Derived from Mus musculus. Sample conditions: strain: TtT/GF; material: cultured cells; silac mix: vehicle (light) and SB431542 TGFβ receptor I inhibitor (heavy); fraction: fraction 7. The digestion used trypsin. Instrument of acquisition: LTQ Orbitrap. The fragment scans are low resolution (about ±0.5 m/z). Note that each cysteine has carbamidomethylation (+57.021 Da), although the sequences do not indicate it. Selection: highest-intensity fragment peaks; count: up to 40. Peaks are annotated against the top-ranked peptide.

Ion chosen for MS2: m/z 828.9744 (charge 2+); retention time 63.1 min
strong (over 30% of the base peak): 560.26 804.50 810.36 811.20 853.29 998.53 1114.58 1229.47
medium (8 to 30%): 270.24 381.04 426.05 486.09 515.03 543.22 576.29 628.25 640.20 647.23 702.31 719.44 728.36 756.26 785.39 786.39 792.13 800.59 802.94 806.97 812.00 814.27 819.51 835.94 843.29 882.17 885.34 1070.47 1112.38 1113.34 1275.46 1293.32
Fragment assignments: b3 = 270.24, y3 = 381.04, b6 = 543.22, y5-NH3 = 576.29, b7 = 640.20, y7-H2O = 786.39, y7 = 804.50, b9 = 853.29, y10 = 1114.58, y11 = 1229.47
Leading candidate: VAVSADPNVPNVIVTR[+6.0201]
Reliability: 0.80
Alternative assignments: none